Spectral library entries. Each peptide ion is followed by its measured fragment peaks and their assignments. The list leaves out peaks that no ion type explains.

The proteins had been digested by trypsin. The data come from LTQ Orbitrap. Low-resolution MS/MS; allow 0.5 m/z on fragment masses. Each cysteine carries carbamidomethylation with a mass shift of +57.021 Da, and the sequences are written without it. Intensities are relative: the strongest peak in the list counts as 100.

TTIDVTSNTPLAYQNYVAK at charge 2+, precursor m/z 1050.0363
594.24 [13] <y5>
613.03 [8] <b6-18>
815.20 [12] <b8-17>
832.25 [13] <b8>
885.27 [51] <y7>
886.29 [20] <y7 iso1>
892.21 [10] <y16(2+)>
915.28 [28] <b9-18>
933.23 [41] <b9>
934.27 [16] <b9 iso1>
956.22 [28] <y8>
957.41 [15] <y8 iso1>
1041.11 [54] <prec-18(2+)>
1126.30 [8] <b11-17>
1143.33 [13] <b11>
1166.34 [100] <y10>
1167.37 [58] <y10 iso1>
1196.37 [20] <b12-18>
1267.32 [34] <y11>
1268.49 [20] <y11 iso1>
1359.39 [11] <b13-18>
1381.30 [10] <y12>
1382.39 [9] <y12 iso1>
1468.42 [20] <y13>
1469.35 [18] <y13 iso1>
1505.38 [8] <b14>
1569.35 [22] <y14>
1570.40 [15] <y14 iso1>
Estimated confidence: 99%

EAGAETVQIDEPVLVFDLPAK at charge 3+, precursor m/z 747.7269
315.28 [50] <y3>
428.32 [25] <y4>
451.89 [8] <y8(2+)>
458.26 [8] <b5>
543.43 [18] <y5>
544.30 [8] <y5 iso1>
550.10 [36] <y10(2+)>
621.22 [11] <b12(2+)>
640.43 [7] <b7-18>
658.27 [20] <b7>
670.20 [38] <b13(2+)>
690.38 [73] <y6>
691.38 [30] <y6 iso1>
726.71 [62] <b14(2+)>
758.47 [8] <a8>
767.47 [21] <b15-18(2+)>
776.35 [99] <b15(2+)>
786.37 [22] <b8>
787.43 [14] <b8 iso1>
789.53 [45] <y7>
790.48 [24] <y7 iso1>
792.50 [13] <y14(2+)>
842.39 [11] <y15(2+)>
849.98 [38] <b16(2+)>
892.49 [9] <y16(2+)>
899.30 [32] <b9>
900.45 [8] <b9 iso1>
902.52 [23] <y8>
907.39 [49] <b17(2+)>
957.43 [7] <y17(2+)>
963.85 [100] <b18(2+)>
1014.57 [10] <b10>
1098.58 [11] <y10>
1099.61 [8] <y10 iso1>
1143.36 [31] <b11>
1144.38 [19] <b11 iso1>
1452.51 [10] <b14>
Estimated confidence: 99%

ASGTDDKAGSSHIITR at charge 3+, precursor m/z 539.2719
389.34 [35] <y3>
390.50 [7] <y3 iso1>
471.35 [12] <y9(2+)>
486.79 [63] <y14(3+)>
502.39 [42] <y4>
515.88 [100] <y15(3+)>
557.88 [23] <b12(2+)>
593.19 [25] <y11(2+)>
614.40 [12] <b13(2+)>
650.33 [21] <y12(2+)>
729.77 [81] <y14(2+)>
Estimated confidence: 99%